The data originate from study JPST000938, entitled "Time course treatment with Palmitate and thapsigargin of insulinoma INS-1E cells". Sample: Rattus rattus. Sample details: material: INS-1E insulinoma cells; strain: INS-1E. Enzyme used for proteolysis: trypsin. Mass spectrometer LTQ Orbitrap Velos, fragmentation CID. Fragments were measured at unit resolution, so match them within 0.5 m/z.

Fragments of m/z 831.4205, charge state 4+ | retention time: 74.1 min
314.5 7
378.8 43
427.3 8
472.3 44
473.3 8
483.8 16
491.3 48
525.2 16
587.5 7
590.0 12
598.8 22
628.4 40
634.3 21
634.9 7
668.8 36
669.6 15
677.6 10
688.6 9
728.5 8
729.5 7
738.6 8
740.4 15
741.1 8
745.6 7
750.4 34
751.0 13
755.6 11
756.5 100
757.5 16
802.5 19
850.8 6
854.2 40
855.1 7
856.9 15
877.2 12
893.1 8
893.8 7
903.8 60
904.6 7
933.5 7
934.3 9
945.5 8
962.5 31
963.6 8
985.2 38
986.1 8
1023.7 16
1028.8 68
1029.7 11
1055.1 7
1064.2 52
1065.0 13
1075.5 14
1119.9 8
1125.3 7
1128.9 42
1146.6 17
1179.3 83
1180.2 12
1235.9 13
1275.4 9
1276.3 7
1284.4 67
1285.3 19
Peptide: no peptide assigned